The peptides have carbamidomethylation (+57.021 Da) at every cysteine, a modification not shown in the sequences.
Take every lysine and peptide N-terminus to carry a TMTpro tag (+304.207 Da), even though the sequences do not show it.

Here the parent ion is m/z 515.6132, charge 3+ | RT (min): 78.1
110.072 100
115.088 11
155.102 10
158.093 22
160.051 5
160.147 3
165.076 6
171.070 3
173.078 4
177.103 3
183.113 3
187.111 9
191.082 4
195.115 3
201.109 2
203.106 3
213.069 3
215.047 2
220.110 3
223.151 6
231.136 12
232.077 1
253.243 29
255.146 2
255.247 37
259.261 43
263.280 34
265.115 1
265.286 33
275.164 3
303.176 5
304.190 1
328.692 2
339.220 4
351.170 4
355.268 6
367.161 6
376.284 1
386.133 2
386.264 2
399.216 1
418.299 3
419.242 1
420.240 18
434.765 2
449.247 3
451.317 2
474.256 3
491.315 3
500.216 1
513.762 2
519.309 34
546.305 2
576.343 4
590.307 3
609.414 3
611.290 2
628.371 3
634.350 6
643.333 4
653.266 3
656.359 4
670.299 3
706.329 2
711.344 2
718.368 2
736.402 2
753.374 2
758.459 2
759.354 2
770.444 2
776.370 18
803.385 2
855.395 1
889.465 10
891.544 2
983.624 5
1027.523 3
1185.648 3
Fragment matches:
110.07  imm H
519.31  b2
158.09  y1-17
776.37  y7
420.24  b1
889.47  y8
303.18  y3
656.36  b3
628.37  a3
491.32  a2
513.76  y9^2
328.69  b3^2
759.35  y7-17
Candidate: DVHLACLEGAR (highly likely)
Mods: only the fixed ones
Theoretical neutral mass: 1543.8102 Da
Mass error: +4.9 ppm
Share of listed intensity explained: 37%
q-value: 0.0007
Measured neutral mass: 1543.818 Da

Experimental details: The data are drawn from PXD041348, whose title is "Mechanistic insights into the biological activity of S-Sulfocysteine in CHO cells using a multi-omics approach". The sample was taken from Cricetulus griseus. Recorded for this sample: run type: fraction series; strain: CHO-K1 GS; material: cells; extract: tryptic peptides, high pH reversed-phase fraction; fraction: fraction 2. Digestion enzyme: trypsin. Acquisition instrument: timsTOF Pro.